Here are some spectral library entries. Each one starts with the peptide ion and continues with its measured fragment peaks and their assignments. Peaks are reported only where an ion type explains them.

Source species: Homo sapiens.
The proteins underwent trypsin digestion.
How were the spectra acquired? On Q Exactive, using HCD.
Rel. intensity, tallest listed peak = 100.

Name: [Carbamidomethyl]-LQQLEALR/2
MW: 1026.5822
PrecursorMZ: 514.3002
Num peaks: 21
101.071 5 Imm-Q
102.055 3 Imm-E
143.118 100 a1
158.092 3 y1-17
171.113 2 b1
175.119 15 y1
214.156 2 internal QL-28
242.151 2 internal QL
271.177 4 a2
288.203 3 y2
299.172 8 b2
359.241 9 y3
420.240 2 y7-18^2+
427.231 2 b3
488.283 8 y4
601.368 13 y5
711.419 3 y6-18
712.405 6 y6-17
729.427 26 y6
840.463 7 y7-17
857.484 12 y7
Reliability: 90%